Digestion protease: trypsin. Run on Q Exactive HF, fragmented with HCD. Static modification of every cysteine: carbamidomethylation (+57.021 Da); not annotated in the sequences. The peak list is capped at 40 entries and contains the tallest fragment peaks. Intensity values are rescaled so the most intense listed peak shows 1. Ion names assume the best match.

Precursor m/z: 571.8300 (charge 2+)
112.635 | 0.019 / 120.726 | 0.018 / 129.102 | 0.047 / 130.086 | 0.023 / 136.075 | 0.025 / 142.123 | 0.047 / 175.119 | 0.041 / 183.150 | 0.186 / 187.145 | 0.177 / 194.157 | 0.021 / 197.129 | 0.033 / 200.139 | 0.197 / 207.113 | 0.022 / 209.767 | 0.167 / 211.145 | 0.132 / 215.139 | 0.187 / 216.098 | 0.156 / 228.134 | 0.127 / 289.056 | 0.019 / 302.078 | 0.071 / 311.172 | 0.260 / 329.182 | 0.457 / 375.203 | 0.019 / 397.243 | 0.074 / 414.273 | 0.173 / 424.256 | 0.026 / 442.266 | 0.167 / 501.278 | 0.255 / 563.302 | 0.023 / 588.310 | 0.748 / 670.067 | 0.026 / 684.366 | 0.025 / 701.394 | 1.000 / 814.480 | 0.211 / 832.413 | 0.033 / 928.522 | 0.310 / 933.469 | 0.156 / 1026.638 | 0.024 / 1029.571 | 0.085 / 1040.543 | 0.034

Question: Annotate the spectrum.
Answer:
  175.119 y1
  501.278 y4
  588.310 y5
  701.394 y6
  814.480 y7
  928.522 y8
  1029.571 y9
  215.139 b2
  329.182 b3
  442.266 b4
  684.366 y6-NH3
  197.129 b2-H2O
  311.172 b3-H2O
  424.256 b4-H2O
  187.145 a2
  414.273 a4
  200.139 int NI-CO
  216.098 int TN
  228.134 int NI

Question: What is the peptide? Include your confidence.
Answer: ITNILSPTQR 99%

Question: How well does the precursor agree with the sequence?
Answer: The deviation from the calculated m/z of 571.8300 is -0.1 ppm.

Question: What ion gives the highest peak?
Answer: m/z 701.394 is y6: the last 6 residues (LSPTQR), charge 1+.

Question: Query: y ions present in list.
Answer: y1, y4, y5, y6, y7, y8 and y9.